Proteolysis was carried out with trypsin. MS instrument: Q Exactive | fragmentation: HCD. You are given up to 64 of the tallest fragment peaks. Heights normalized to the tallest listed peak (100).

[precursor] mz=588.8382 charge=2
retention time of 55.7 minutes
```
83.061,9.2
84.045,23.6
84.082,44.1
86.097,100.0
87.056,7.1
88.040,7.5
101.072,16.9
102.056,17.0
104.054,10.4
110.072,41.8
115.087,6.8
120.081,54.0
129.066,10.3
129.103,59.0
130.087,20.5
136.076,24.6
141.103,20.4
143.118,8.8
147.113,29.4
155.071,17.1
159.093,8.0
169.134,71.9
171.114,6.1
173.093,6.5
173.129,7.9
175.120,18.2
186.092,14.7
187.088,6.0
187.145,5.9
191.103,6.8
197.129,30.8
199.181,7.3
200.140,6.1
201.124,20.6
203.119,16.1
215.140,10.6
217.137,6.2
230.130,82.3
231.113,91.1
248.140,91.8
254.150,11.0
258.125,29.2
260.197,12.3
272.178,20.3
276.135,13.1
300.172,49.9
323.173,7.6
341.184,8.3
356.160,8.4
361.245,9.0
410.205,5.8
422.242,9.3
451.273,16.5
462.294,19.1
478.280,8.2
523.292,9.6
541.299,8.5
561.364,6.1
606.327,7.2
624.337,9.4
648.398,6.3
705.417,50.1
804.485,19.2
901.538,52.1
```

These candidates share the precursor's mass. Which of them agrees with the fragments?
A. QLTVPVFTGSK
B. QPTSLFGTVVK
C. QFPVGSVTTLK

Best fit: C
How many b and y ions does each candidate match? 1 for A, 1 for B and 11 for C.

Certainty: firm
Fragment assignments:
imm L/I 86.097
a2 248.140
y1-H2O 129.103
imm F 120.081
y9 901.538
y7 705.417
imm K-NH3 84.082
y1 147.113
b2-H2O 258.125
imm Q-NH3 84.045
y1-NH3 130.087
y5-H2O++ 272.178
y8 804.485
y4 462.294
a1 101.072
y9++ 451.273
b2 276.135
y2 260.197
int. PVG 254.150
y3 361.245
int. PVGSVT 541.299
b3-NH3 356.160
int. PVGS 341.184
y6 648.398
y5 561.364